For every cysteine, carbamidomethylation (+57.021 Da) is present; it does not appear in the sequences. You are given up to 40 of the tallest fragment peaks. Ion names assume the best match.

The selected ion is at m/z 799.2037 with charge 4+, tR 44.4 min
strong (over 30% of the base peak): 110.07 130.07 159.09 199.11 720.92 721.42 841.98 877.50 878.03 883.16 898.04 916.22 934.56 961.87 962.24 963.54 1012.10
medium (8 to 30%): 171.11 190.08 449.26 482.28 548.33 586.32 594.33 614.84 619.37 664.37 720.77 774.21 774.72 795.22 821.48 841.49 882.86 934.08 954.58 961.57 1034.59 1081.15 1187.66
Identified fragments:
110.07 → immonium H
171.11 → a2
199.11 → b2
449.26 → b4
482.28 → y8^2+
548.33 → b5
586.32 → b11^2+
594.33 → y10^2+
614.84 → b12^2+
619.37 → b6
664.37 → b13^2+
720.77 → y19^3+
720.92 → b14^2+
721.42 → b14^2+ 13C
821.48 → y22^3+
841.49 → b16^2+
877.50 → y15^2+
882.86 → y24^3+
898.04 → b17^2+
934.08 → y16^2+
954.58 → b18^2+
963.54 → y8
1012.10 → y18^2+
1034.59 → b10
1187.66 → y10
Rank 1: TPIHVAISSQHGVIIQLLVSHPDIHLNVR
ID confidence: very likely, 90%
Formula: C144H237N43O39
Calculated mass: 3192.7884 Da
Precursor mass error: -0.8 ppm
Matched intensity: 62%
From protein: Rabankyrin-5 (ANKFY1, Q9P2R3)
Organism: Homo sapiens
Precursor neutral mass: 3192.786 Da

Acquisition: Source organism: Homo sapiens. The sample was digested using trypsin. The experiment used HCD for fragmentation.